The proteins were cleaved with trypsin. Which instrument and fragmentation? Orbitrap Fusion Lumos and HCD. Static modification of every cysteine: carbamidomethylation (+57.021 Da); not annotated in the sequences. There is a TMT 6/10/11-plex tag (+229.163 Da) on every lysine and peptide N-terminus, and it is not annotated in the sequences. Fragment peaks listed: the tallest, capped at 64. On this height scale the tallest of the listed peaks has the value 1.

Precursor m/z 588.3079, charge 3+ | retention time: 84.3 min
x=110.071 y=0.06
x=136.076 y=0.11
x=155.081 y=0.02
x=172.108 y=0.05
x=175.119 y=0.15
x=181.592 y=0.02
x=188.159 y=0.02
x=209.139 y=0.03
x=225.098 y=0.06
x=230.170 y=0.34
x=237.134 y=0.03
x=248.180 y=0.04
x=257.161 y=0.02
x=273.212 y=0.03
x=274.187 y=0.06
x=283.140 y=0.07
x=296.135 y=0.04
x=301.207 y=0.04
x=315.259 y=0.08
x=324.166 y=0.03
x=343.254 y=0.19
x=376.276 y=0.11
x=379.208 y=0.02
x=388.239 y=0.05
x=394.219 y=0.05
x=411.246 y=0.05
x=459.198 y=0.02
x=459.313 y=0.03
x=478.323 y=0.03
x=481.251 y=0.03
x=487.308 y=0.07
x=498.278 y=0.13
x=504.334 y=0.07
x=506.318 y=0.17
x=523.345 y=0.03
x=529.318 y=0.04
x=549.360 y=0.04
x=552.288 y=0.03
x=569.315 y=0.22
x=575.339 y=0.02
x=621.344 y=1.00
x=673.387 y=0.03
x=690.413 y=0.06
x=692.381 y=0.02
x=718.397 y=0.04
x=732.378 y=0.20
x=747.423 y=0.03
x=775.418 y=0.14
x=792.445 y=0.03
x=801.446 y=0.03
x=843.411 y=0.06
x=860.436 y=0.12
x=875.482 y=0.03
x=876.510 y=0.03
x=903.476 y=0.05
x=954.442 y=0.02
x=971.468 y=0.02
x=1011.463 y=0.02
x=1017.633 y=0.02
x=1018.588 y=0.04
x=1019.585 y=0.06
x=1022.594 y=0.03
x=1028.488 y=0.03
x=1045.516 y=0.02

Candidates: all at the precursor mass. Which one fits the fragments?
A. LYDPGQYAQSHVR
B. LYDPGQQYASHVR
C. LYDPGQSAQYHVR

It is B, LYDPGQQYASHVR.

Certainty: 99%
Fragment matches:
- 110.071: imm H
- 136.076: imm Y
- 155.081: internal PG
- 175.119: y1
- 209.139: internal HV-CO
- 225.098: internal SH
- 230.170: tag ion
- 237.134: internal HV
- 257.161: y2-NH3
- 274.187: y2
- 283.140: internal PGQ
- 296.135: internal ASH
- 315.259: a1
- 324.166: internal SHV
- 343.254: b1
- 394.219: y3-NH3
- 411.246: y3
- 459.198: internal YASH
- 478.323: a2
- 481.251: y4-NH3
- 498.278: y4
- 506.318: b2
- 552.288: y5-NH3
- 569.315: y5
- 621.344: b3
- 718.397: b4
- 732.378: y6
- 747.423: a5
- 775.418: b5
- 843.411: y7-NH3
- 860.436: y7
- 875.482: a6
- 903.476: b6
- 971.468: y8-NH3
- 1028.488: y9-NH3
- 1045.516: y9